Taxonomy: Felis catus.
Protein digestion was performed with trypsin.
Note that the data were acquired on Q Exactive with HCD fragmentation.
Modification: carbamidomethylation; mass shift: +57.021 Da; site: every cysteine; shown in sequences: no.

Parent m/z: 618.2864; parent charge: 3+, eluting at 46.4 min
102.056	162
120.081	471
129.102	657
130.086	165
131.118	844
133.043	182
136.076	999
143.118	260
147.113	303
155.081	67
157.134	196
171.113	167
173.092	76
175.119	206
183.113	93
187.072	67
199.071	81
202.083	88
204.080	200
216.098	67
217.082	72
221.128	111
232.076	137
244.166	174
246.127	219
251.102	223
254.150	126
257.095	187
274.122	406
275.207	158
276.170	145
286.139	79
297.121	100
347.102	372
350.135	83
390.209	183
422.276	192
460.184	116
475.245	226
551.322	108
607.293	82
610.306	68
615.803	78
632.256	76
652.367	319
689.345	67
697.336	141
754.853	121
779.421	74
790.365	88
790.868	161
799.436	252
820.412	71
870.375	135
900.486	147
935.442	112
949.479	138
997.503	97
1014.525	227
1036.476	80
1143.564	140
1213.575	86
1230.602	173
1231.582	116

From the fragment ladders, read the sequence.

In neutral form, the 3+ precursor at m/z 618.2864 has a mass of 1851.837 Da.

From a start of water plus a proton (19.018), the y ions read from the C-terminal end:
y1 147.113: +128.095 = K
y2 275.207: +128.094 = K
y3 422.276: +147.069 = F
y4 551.322: +129.046 = E
y5 652.367: +101.045 = T
y6 799.436: +147.069 = F
y7 900.486: +101.050 = T
y8 1014.525: +114.039 = N
y9 1143.564: +129.039 = E
y10 1230.602: +87.038 = S
Last y ion to MH+: 622.24 = a gap, not read here

Take a proton (1.007) as the start and read the b series from the N-terminus:
b2 274.122: +273.115 = a gap that could be C(+57.02) + L/I, or S + W
b? 460.184: +186.062 = a gap that could be W, or A + D, or E + G

The complement of y 1230.602 lies 163.07 from b 460.184: Y

Putting the steps together: <273.115><186.062>YSENTFTEFKK. This is not a full sequence.

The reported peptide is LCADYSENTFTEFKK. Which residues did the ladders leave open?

LC[Carbamidomethyl] weighs 273.115, for the gap of 273.115.
AD weighs 186.064, for the gap of 186.062.
Its calculated mass is 1851.835 Da, and the precursor gives 1851.837.

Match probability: 0.99
Peak assignments:
147.113  y1
275.207  y2
422.276  y3
551.322  y4
652.367  y5
799.436  y6
900.486  y7
1014.525  y8
1143.564  y9
1230.602  y10
615.803  y10(2+)
697.336  y11(2+)
754.853  y12(2+)
790.365  y13(2+)
870.375  y14(2+)
274.122  b2
460.184  b4
129.102  y1-H2O
130.086  y1-NH3
997.503  y8-NH3
1213.575  y10-NH3
607.293  y10-NH3(2+)
246.127  a2
187.072  int AD
199.071  int SE-H2O
204.080  int CA-CO
216.098  int NT
217.082  int SE
232.076  int CA
251.102  int YS
276.170  int FK
347.102  int CAD
350.135  int ADY
102.056  imm E
120.081  imm F
133.043  imm C(cam)
136.076  imm Y
790.868  y13(2+) 13C